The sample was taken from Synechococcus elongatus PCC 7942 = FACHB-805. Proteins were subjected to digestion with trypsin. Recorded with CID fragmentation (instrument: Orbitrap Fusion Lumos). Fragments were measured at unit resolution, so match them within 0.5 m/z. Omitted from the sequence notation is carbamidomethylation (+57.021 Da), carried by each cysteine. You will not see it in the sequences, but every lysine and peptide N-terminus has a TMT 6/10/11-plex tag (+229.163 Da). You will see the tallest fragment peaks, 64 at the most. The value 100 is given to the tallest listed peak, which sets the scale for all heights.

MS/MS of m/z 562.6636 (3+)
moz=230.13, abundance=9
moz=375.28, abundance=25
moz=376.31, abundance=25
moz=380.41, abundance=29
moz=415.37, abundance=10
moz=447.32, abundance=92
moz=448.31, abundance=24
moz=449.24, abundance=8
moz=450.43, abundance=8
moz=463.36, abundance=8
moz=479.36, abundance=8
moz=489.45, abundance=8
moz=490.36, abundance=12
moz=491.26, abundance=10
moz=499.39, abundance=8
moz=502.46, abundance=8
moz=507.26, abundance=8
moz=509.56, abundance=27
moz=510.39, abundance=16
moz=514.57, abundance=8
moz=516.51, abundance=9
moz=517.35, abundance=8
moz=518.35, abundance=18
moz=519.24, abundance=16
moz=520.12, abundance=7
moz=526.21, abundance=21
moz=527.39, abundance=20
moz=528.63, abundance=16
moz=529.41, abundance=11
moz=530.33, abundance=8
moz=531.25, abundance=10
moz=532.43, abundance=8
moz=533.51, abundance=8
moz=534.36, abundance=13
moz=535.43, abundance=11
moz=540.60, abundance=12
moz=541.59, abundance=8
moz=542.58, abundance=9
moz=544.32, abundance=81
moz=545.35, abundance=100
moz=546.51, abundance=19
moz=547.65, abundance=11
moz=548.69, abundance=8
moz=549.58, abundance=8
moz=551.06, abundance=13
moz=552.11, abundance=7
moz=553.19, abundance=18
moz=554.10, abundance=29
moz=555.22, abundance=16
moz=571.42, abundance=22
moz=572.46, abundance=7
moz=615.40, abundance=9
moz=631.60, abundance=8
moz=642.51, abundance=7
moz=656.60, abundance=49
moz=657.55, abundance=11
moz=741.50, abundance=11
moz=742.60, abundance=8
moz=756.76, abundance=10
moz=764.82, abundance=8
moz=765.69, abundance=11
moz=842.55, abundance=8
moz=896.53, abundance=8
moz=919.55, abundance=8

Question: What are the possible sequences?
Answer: ILDAVADRLDISR
Match confidence: near certain

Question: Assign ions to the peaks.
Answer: 375.28 y(3) | 380.41 y(6)^2 | 490.36 y(4) | 542.58 b(8)^2 | 571.42 b(3) | 572.46 b(3) isotope | 642.51 b(4) | 656.60 b(10)^2 | 741.50 b(5) | 756.76 b(12)^2

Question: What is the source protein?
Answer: Beta-ketoacyl-[acyl-carrier-protein] synthase III (fabH, Q31N84), residues 264 to 276.